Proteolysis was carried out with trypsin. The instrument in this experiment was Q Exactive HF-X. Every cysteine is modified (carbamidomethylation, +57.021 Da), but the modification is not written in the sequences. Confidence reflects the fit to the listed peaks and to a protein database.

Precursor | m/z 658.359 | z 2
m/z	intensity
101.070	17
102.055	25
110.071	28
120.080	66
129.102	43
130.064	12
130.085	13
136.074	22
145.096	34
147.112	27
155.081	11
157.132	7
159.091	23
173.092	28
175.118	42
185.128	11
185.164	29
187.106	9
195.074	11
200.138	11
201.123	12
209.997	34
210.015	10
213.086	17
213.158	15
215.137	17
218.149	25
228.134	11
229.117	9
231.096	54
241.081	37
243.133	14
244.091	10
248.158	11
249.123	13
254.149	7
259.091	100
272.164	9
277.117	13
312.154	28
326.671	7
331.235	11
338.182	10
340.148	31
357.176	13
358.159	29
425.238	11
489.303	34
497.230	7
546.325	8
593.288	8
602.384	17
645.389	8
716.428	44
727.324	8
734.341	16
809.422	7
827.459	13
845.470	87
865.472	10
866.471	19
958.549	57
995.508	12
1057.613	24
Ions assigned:
147.112 → y1 +K
218.149 → y2 +A
331.235 → y3 +I
489.303 → y5 +GT
602.384 → y6 +L
716.428 → y7 +N
845.470 → y8 +E
958.549 → y9 +I
1057.613 → y10 +V
259.091 → b2 +EE
358.159 → b3 +V
129.102 → y1-18
130.085 → y1-17
200.138 → y2-18
201.123 → y2-17
827.459 → y8-18
241.081 → b2-18
340.148 → b3-18
102.055 → a1
231.096 → a2
157.132 → internal IA-28
185.128 → internal IA
185.164 → internal VI-28
213.158 → internal VI
215.137 → internal TI
228.134 → internal NL
229.117 → internal EV
243.133 → internal IE
244.091 → internal EN
357.176 → internal IEN
Ranking:
1) EEVIENLGTIAK, 99%
PTMs: none; Formula: C57H98N14O21; Calculated mass: 1314.7031 Da; Intensity explained: 59%; Precursor neutral mass: 1314.703 Da; Order not fixed by the main ion series: G8-T9